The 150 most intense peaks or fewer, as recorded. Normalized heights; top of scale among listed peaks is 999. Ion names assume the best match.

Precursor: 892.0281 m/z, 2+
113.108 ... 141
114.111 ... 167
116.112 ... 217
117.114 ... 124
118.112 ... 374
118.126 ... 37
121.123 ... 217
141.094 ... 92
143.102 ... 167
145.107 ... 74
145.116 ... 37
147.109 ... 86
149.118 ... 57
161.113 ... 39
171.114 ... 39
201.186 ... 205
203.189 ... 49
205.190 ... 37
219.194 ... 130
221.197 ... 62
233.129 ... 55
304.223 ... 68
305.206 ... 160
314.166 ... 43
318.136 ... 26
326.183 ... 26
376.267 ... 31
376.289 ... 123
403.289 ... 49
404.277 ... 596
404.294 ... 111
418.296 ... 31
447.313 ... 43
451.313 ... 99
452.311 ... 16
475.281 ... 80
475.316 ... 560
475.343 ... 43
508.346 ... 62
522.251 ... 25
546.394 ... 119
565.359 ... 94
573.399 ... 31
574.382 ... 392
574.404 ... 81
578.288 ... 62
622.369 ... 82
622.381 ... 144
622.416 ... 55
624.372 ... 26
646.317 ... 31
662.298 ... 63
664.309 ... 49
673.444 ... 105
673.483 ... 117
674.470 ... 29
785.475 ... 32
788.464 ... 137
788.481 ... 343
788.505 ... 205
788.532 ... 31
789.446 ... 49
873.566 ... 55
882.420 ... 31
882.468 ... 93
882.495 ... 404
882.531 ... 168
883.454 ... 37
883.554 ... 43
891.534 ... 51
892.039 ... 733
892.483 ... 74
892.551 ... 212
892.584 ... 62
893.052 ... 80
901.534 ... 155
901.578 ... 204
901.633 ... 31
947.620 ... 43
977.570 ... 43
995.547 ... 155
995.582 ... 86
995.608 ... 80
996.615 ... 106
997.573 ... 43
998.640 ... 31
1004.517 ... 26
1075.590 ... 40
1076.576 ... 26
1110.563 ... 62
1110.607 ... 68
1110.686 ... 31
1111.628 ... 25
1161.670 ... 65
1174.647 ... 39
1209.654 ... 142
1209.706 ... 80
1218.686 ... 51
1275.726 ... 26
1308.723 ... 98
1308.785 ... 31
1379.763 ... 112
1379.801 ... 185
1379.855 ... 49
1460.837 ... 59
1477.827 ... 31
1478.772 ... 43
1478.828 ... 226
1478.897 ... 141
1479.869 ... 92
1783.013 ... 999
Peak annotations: 892.039 is precursor++; 404.277 is b1; 475.316 is b2; 882.495 is y6; 574.382 is b3; 118.112 is tag reporter; 788.481 is b5; 116.112 is tag reporter; 121.123 is tag reporter; 892.551 is precursor++ iso1; 901.578 is b6; 1379.801 is y11; 114.111 is tag reporter; 622.381 is y4; 1209.654 is y9; 113.108 is tag reporter; 117.114 is tag reporter; 376.289 is a1; 546.394 is a3; 673.444 is b4; 451.313 is y1; 1308.723 is y10; 565.359 is y3; 995.582 is y7; 893.052 is precursor++ iso2; 1110.607 is y8; 1161.670 is b8; 508.346 is y2; 873.566 is a6; 1218.686 is b9; 314.166 is VVD internal; 447.313 is a2; 883.554 is precursor-NH3++; 171.114 is AV internal; 785.475 is y5; 998.640 is b7; 1275.726 is b10; 1111.628 is y8 iso1; 452.311 is y1 iso1
Top candidate: (itraq8)-VAVVDLPYGGGK(itraq8)
Conf.: 99%
PTMs: an iTRAQ 8-plex tag on the N-terminus and an iTRAQ 8-plex tag on K12
Chemical formula: C68[13C]14H135N19[15N]2O22
Calculated monoisotopic mass: 1782.0501 Da
Error: -4.7 ppm
Explained intensity: 52%
Bond coverage: 11 of 11
Protein match: Glutamate dehydrogenase (TEU_05665, A0A097QTR2)

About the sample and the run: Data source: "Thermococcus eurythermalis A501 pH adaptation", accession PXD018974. Material from Thermococcus eurythermalis was analysed. Recorded for this sample: strain: A501; material: cells; medium: Thermococcales rich medium; time: mid-exponential phase; mixed conditions: pH 4, pH 7 (control), pH 9; genome: CP008887-CP008888. The peptides result from digestion with trypsin. The mass spectrometer was TripleTOF 5600.